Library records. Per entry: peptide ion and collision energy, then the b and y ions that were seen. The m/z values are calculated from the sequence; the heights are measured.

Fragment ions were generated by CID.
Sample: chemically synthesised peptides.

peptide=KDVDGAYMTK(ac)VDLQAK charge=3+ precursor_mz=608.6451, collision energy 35
> Mz:1151.540 y:6 ann:b10
> Mz:1075.582 y:3 ann:y9
> Mz:981.435 y:7 ann:b9
> Mz:944.541 y:24 ann:y8
> Mz:880.387 y:26 ann:b8
> Mz:848.417 y:4 ann:y15++
> Mz:843.493 y:20 ann:y7
> Mz:839.411 y:83 ann:b15++
> Mz:803.893 y:44 ann:b14++
> Mz:790.903 y:2 ann:y14++
> Mz:749.346 y:28 ann:b7
> Mz:741.369 y:2 ann:y13++
> Mz:739.863 y:21 ann:b13++
> Mz:683.855 y:25 ann:y12++
> Mz:673.388 y:100 ann:y6
> Mz:655.345 y:3 ann:y11++
> Mz:625.808 y:23 ann:b11++
> Mz:619.826 y:5 ann:y10++
> Mz:586.283 y:19 ann:b6
> Mz:576.274 y:44 ann:b10++
> Mz:574.320 y:81 ann:y5
> Mz:538.294 y:21 ann:y9++
> Mz:515.246 y:3 ann:b5
> Mz:491.221 y:12 ann:b9++
> Mz:472.774 y:51 ann:y8++
> Mz:459.293 y:22 ann:y4
> Mz:458.225 y:7 ann:b4
> Mz:440.697 y:5 ann:b8++
> Mz:422.250 y:12 ann:y7++
> Mz:375.177 y:2 ann:b7++
> Mz:346.208 y:15 ann:y3
> Mz:343.198 y:2 ann:b3
> Mz:337.198 y:7 ann:y6++
> Mz:287.663 y:2 ann:y5++
> Mz:244.129 y:2 ann:b2
> Mz:218.150 y:11 ann:y2

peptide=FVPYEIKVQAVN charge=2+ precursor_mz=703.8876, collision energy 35
> Mz:1259.699 y:4 ann:y11
> Mz:1175.646 y:2 ann:b10
> Mz:1160.631 y:6 ann:y10
> Mz:1104.609 y:3 ann:b9
> Mz:976.550 y:2 ann:b8
> Mz:900.515 y:2 ann:y8
> Mz:771.472 y:2 ann:y7
> Mz:749.387 y:5 ann:b6
> Mz:658.388 y:4 ann:y6
> Mz:637.861 y:8 ann:b11++
> Mz:636.303 y:2 ann:b5
> Mz:630.353 y:13 ann:y11++
> Mz:588.327 y:4 ann:b10++
> Mz:580.819 y:100 ann:y10++
> Mz:488.779 y:3 ann:b8++
> Mz:431.225 y:2 ann:y4

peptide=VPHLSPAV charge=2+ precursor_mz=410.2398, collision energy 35
> Mz:720.404 y:3 ann:y7
> Mz:702.393 y:100 ann:b7
> Mz:631.356 y:3 ann:b6
> Mz:623.351 y:1 ann:y6
> Mz:534.303 y:26 ann:b5
> Mz:486.292 y:2 ann:y5
> Mz:447.271 y:8 ann:b4
> Mz:373.208 y:10 ann:y4
> Mz:360.706 y:1 ann:y7++
> Mz:351.700 y:47 ann:b7++
> Mz:334.187 y:3 ann:b3
> Mz:316.182 y:4 ann:b6++
> Mz:286.176 y:27 ann:y3
> Mz:197.128 y:2 ann:b2
> Mz:189.123 y:3 ann:y2
> Mz:118.086 y:6 ann:y1

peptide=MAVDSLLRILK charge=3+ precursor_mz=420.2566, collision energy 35
> Mz:564.361 y:100 ann:y10++
> Mz:529.382 y:37 ann:y4
> Mz:528.842 y:54 ann:y9++
> Mz:479.308 y:13 ann:y8++
> Mz:302.153 y:2 ann:b3
> Mz:203.085 y:9 ann:b2
> Mz:130.602 y:2 ann:y2++

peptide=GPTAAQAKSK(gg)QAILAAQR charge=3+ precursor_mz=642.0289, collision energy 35
> Mz:1112.653 y:3 ann:y9
> Mz:1054.564 y:5 ann:b10
> Mz:934.029 y:2 ann:y17++
> Mz:885.503 y:19 ann:y16++
> Mz:875.484 y:7 ann:b17++
> Mz:870.516 y:20 ann:y8
> Mz:834.979 y:63 ann:y15++
> Mz:812.426 y:7 ann:b9
> Mz:811.455 y:11 ann:b16++
> Mz:799.460 y:100 ann:y14++
> Mz:775.936 y:28 ann:b15++
> Mz:763.942 y:69 ann:y13++
> Mz:742.457 y:41 ann:y7
> Mz:740.418 y:63 ann:b14++
> Mz:725.394 y:11 ann:b8
> Mz:699.912 y:55 ann:y12++
> Mz:683.875 y:87 ann:b13++
> Mz:671.420 y:50 ann:y6
> Mz:664.394 y:29 ann:y11++
> Mz:627.333 y:68 ann:b12++
> Mz:600.346 y:25 ann:y10++
> Mz:597.299 y:11 ann:b7
> Mz:591.815 y:48 ann:b11++
> Mz:558.336 y:91 ann:y5
> Mz:556.830 y:23 ann:y9++
> Mz:527.786 y:17 ann:b10++
> Mz:526.262 y:11 ann:b6
> Mz:445.252 y:48 ann:y4
> Mz:435.761 y:6 ann:y8++
> Mz:406.717 y:2 ann:b9++
> Mz:398.203 y:13 ann:b5
> Mz:374.215 y:18 ann:y3
> Mz:371.732 y:3 ann:y7++
> Mz:363.201 y:3 ann:b8++
> Mz:336.214 y:2 ann:y6++
> Mz:327.166 y:9 ann:b4
> Mz:303.178 y:4 ann:y2
> Mz:256.129 y:4 ann:b3
> Mz:187.611 y:1 ann:y3++